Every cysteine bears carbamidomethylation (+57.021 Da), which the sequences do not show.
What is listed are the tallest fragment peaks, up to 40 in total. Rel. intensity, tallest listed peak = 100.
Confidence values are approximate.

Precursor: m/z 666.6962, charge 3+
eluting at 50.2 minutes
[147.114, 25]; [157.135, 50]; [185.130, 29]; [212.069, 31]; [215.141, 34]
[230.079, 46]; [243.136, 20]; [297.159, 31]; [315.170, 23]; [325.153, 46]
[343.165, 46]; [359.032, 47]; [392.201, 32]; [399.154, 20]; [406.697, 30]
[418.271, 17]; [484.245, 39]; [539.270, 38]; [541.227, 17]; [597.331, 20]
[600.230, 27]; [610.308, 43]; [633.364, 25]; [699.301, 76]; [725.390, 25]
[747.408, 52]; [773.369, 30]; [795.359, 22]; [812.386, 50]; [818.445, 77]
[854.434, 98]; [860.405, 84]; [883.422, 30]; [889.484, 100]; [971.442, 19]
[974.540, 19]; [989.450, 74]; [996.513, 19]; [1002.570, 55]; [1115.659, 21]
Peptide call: ALPDGESNVLIAANSQGTIK
Estimated confidence: 0.90
Calculated mass: 1997.0429 Da
Matched intensity: 34%
Cleavages seen: 9 of 19
Order not shown by the fragments: A1-L2, P3-V9, S15-Q16, G17-I19
Peak annotations: y1 at 147.114, y4 at 418.271, y6 at 633.364, y7 at 747.408, y8 at 818.445, y9 at 889.484, y10 at 1002.570, y11 at 1115.659, b2 at 185.130, b9 at 883.422, b10 at 996.513, a2 at 157.135, internal-PDGE at 399.154, internal-PDGESN at 600.230

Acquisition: The sample derives from Homo sapiens. Cleavage enzyme: trypsin. Precursor fragmentation: HCD.